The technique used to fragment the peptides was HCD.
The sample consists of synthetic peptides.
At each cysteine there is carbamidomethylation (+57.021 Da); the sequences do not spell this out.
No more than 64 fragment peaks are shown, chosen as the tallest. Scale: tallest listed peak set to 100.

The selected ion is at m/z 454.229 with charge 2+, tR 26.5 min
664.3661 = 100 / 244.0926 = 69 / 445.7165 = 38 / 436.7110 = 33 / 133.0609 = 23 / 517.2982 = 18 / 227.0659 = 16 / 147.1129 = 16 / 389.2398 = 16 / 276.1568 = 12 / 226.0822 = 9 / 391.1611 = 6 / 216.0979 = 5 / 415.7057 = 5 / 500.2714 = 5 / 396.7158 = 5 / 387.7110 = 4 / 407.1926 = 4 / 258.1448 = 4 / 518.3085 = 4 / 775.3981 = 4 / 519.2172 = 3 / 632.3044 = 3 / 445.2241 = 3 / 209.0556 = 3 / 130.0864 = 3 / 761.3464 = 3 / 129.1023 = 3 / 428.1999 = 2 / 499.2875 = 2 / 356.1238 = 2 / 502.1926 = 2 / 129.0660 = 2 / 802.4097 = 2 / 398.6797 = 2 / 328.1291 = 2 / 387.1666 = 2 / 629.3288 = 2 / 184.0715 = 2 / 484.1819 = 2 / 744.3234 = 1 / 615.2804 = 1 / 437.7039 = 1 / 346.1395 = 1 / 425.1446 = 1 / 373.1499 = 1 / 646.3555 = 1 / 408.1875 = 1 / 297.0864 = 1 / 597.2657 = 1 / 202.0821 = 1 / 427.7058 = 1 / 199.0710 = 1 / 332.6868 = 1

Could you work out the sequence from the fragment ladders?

The uncharged mass of the precursor at m/z 454.229 (2+) is 906.443 Da.

y ions read from the C-terminal end; the starting point is water plus a proton (19.018):
y1 147.1129: +128.0951 = K
y2 276.1568: +129.0439 = E
y3 389.2398: +113.0830 = L/I
y4 517.2982: +128.0584 = Q
y5 664.3661: +147.0679 = F
Between the last y ion and the whole peptide (MH+): 243.08 = possibly D + Q, or E + N, or G + W

b ions, from the N-terminus, starting at a proton (1.007):
b2 244.0926: +243.0853 = possibly D + Q, or E + N, or G + W
b3 391.1611: +147.0685 = F
b4 519.2172: +128.0561 = Q
b5 632.3044: +113.0872 = L/I
b6 761.3464: +129.0420 = E
Subtracting water and the last b ion from MH+: 128.09 = K

Together the steps give (243.0853 Da)FQLEK, with each open stretch written as its mass. Read L as L or I.

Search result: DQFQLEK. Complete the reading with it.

243.0853 = DQ (calculated 243.086)
Calculated mass 906.445 Da; observed 906.443 Da.

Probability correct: 99%
Peak identities:
ion	m/z
y1-H2O+	129.1023
y1-NH3+	130.0864
y1+	147.1129
a2+	216.0979
b2-H2O+	226.0822
b2-NH3+	227.0659
b2+	244.0926
y2-H2O+	258.1448
y2+	276.1568
y5++	332.6868
b3-H2O+	373.1499
y6-H2O++	387.7110
y3+	389.2398
b3+	391.1611
y6++	396.7158
prec-H2O++	445.2241
prec-NH3++	445.7165
y4-H2O+	499.2875
y4-NH3+	500.2714
b4-NH3+	502.1926
y4+	517.2982
b4+	519.2172
b5-NH3+	615.2804
b5+	632.3044
y5-H2O+	646.3555
y5+	664.3661
b6-NH3+	744.3234
b6+	761.3464
y6-NH3+	775.3981